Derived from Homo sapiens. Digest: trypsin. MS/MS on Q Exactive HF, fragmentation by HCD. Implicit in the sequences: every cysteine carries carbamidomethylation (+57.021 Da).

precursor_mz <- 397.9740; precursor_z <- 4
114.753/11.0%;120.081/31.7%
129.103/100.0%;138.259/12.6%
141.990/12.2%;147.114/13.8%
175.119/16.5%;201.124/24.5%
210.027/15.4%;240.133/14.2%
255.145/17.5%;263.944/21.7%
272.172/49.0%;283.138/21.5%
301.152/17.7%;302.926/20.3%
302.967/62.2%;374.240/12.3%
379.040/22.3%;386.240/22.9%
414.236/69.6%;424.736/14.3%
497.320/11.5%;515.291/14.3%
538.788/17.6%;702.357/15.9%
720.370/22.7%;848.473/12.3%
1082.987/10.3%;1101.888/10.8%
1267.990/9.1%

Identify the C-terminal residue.
K = lysine.

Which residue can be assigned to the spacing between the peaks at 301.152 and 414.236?
They sit 113.084 apart, and that matches leucine or isoleucine (L/I) (residue mass 113.084).

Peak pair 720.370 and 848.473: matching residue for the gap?
That is a gap of 128.103, so it matches lysine (K) (residue mass 128.095).

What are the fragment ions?
y1 +K = 147.114, y3 +VQ = 374.240, y7 = 720.370, y8 +K = 848.473, y8++ = 424.736, y10++ +DI = 538.788, b3 +KGD = 301.152, b4 +I = 414.236, y1-H2O = 129.103, y5-NH3 = 515.291, y7-H2O = 702.357, b3-H2O = 283.138, a4 = 386.240

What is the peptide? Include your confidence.
KGDIVDIKGMGTVQK (0.99)

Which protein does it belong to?
Large ribosomal subunit protein eL21 (RPL21, P46778), residues 36 to 50.

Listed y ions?
y1, y3, y7, y8 and y10.

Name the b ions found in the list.
b3 and b4.

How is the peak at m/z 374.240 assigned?
The identity of the m/z 374.240 peak is y3: the last 3 residues (VQK), charge 1+.